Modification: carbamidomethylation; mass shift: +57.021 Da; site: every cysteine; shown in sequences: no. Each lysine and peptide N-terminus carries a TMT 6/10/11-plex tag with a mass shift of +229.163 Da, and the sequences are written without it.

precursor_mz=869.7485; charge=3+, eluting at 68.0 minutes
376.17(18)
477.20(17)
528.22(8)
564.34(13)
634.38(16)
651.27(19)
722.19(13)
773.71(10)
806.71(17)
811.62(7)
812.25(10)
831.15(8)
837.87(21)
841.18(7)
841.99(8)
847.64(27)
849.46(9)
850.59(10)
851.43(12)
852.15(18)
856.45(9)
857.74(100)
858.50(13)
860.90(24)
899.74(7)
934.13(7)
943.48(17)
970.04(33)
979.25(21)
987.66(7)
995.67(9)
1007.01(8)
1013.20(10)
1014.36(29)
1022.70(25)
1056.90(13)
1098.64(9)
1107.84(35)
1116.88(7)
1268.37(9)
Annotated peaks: y1 376.17, y2 477.20, y3 564.34, y4 651.27, y5 722.19, y8 995.67, y18^2 987.66, b4 634.38, b11 1268.37, b14^2 806.71, b16^2 899.74, b17^2 943.48, b19^2 1022.70, b21^2 1116.88, b17-18^2 934.13, b18-18^2 970.04, b20-18^2 1056.90
Top candidate: FSGISGCSDGASQEEGSASSTK [0.90]
Chemical formula: C100[13C]8H173N27[15N]2O43S | Theoretical neutral mass: 2606.2172 Da | Error: +2.5 ppm | Cleavages seen: 9 of 21 | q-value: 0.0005 | Source protein: Rapamycin-insensitive companion of mTOR (Rictor, Q6QI06) | Protein positions: 1569-1590 | Protein's organism: Mus musculus

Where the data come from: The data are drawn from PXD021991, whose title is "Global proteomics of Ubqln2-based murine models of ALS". The study covers Homo sapiens and Mus musculus. Conditions of this sample: material: hippocampus; tmt channels: Ubqln2 knockout and wild type littermates mixed; method: TMT10-plex SPS-MS3, Orbitrap Fusion; fraction: 4. The proteins were cleaved with trypsin. Which fragmentation method? CID. MS2 resolution: low (0.5 m/z tolerance).